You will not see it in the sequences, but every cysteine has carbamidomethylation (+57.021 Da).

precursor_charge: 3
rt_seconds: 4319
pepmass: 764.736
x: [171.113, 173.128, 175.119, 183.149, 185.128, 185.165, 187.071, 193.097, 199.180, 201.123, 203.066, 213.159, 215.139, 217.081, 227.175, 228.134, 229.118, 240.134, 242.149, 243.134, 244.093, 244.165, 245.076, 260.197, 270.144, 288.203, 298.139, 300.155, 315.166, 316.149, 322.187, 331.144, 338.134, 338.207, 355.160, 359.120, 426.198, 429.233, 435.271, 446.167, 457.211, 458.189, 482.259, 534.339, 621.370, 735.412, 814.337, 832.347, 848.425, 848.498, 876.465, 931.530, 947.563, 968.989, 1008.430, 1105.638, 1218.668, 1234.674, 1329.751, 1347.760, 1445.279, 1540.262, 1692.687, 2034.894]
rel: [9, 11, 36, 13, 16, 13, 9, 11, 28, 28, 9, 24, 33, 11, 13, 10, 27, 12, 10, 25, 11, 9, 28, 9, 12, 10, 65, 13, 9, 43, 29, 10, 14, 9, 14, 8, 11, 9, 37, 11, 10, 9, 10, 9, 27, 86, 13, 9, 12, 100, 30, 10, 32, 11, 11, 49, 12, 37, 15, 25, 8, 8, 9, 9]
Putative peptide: N(+0.98)SIIADGCIIEGTVINSVLFR
Confidence: 98%
Modifications: deamidation on N1
Calculated mass: 2291.1831 Da
Source protein: Glucose-1-phosphate adenylyltransferase, GlgD subunit (Cthe_3167, A3DK83)
Observed mass: 2291.186 Da
Explained peaks:
173.128 internal SI-CO
175.119 y1
185.128 internal IA
185.165 internal VI-CO
187.071 internal AD
199.180 internal II-CO
201.123 internal SI
203.066 b2
213.159 internal VI
215.139 internal IE-CO
227.175 internal II
228.134 internal IN
243.134 internal IE
244.093 internal ADG
298.139 b3-H2O
300.155 internal IAD
315.166 internal INS
316.149 b3
322.187 y2
331.144 internal GCI
429.233 b4
435.271 y3
446.167 internal DGCI
482.259 b5-H2O
534.339 y4
621.370 y5
735.412 y6
814.337 b8-H2O
832.347 b8
848.498 y7
947.563 y8
1105.638 y10
1234.674 y11
1329.751 y12-H2O
1347.760 y12

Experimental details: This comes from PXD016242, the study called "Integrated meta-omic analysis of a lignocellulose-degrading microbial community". Sample details: organism: SEM1b microbial consortium (Ruminiclostridium thermocellum, Coprothermobacter proteolyticus, Methanothermobacter thermautotrophicus and others); material: cells from culture; medium: spruce cellulose medium; time: 18 h. The protease here was trypsin. Data were collected with HCD fragmentation on Q Exactive.